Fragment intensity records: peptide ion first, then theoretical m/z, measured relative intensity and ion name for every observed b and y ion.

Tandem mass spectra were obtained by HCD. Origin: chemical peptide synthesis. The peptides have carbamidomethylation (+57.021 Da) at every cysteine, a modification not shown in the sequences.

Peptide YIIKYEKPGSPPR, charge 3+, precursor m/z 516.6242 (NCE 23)
277.155 = 390 b2
305.669 = 899 y6++
369.224 = 80 y3
369.716 = 60 y7++
390.239 = 70 b3
434.238 = 20 y8++
456.257 = 40 y4
469.771 = 60 b7++
513.278 = 140 y5
515.769 = 440 y9++
518.297 = 60 b8++
579.817 = 519 y10++
590.324 = 10 b10++
610.331 = 380 y6
636.359 = 999 y11++
681.397 = 40 b5
692.901 = 60 y12++
738.426 = 20 y7
810.440 = 90 b6
867.468 = 10 y8
938.535 = 110 b7
1030.532 = 10 y9

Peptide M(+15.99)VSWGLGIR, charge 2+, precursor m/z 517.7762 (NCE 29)
175.119 = 120 y1
247.111 = 390 b2
288.203 = 20 y2
334.143 = 230 b3
345.224 = 140 y3
458.309 = 60 y4
515.330 = 519 y5
701.409 = 490 y6
788.441 = 999 y7
887.510 = 80 y8

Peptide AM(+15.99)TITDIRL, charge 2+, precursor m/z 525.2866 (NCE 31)
219.080 = 430 b2
288.203 = 90 y2
320.127 = 180 b3
401.287 = 609 y3
433.212 = 20 b4
459.739 = 10 b8++
489.768 = 50 y8++
617.362 = 579 y5
649.286 = 10 b6
730.446 = 320 y6
831.493 = 999 y7

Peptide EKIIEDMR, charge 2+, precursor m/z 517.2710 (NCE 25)
175.119 = 100 y1
258.145 = 130 b2
306.159 = 729 y2
371.229 = 300 b3
388.702 = 20 y6++
421.186 = 130 y3
452.750 = 220 y7++
484.313 = 30 b4
550.229 = 350 y4
663.313 = 829 y5
728.383 = 260 b6
776.397 = 999 y6
859.423 = 50 b7

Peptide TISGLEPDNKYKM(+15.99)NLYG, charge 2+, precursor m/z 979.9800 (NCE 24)
215.139 = 200 b2
359.193 = 200 b4
472.277 = 200 b5
601.319 = 500 b6
679.824 = 200 y11++
741.360 = 100 y6
804.390 = 200 b14++
829.398 = 300 y14++
860.932 = 899 b15++
872.914 = 699 y15++
942.464 = 699 b16++
1146.561 = 100 y9
1346.695 = 200 b12
1358.641 = 999 y11

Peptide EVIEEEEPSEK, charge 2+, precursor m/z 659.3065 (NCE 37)
147.113 = 120 y1
229.118 = 370 b2
276.155 = 100 y2
342.202 = 30 b3
363.187 = 130 y3
460.240 = 999 y4
471.245 = 30 b4
589.283 = 100 y5
718.325 = 140 y6
847.368 = 320 y7
976.411 = 270 y8
1089.495 = 110 y9

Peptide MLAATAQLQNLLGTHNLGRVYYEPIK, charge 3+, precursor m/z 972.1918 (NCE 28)
147.113 = 161 y1
245.132 = 935 b2
316.169 = 999 b3
357.250 = 693 y3
387.206 = 290 b4
486.292 = 97 y4
488.254 = 177 b5
559.291 = 113 b6
649.356 = 113 y5
676.372 = 48 y11++
687.349 = 145 b7
795.425 = 81 y13++
800.433 = 64 b8
812.419 = 81 y6
823.936 = 564 y14++
880.478 = 322 y15++
928.492 = 145 b9
937.020 = 274 y16++
994.042 = 548 y17++
1042.535 = 64 b10
1058.071 = 790 y18++
1114.613 = 935 y19++
1124.610 = 97 y9
1178.642 = 774 y20++
1214.161 = 999 y21++
1215.142 = 902 b22++
1264.685 = 967 y22++
1279.663 = 81 b23++
1300.203 = 435 y23++
1328.189 = 145 b24++
1335.722 = 644 y24++
1392.264 = 64 y25++
1646.865 = 81 y14
1759.949 = 64 y15

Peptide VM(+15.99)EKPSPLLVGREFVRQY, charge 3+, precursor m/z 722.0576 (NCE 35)
182.081 = 20 y1
247.111 = 80 b2
376.154 = 40 b3
466.241 = 10 y3
565.309 = 10 y4
712.378 = 10 y5
738.920 = 80 y12++
782.436 = 50 y13++
830.962 = 999 y14++
841.420 = 10 y6
895.010 = 130 y15++
959.531 = 180 y16++

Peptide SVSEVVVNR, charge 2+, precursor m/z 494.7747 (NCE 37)
175.119 = 180 y1
187.108 = 270 b2
274.140 = 50 b3
289.162 = 70 y2
388.230 = 210 y3
403.182 = 20 b4
487.299 = 410 y4
586.367 = 440 y5
715.410 = 160 y6
802.442 = 999 y7

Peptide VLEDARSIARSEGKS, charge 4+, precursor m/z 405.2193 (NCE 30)
106.050 = 330 y1
213.160 = 140 b2
234.145 = 80 y2
291.166 = 40 y3
387.883 = 470 y11+++
426.225 = 70 y12+++
457.229 = 40 b4
467.751 = 30 y9++
469.239 = 729 y13+++
478.264 = 150 b9++
506.934 = 999 y14+++
581.320 = 270 y11++
638.834 = 210 y12++
703.355 = 370 y13++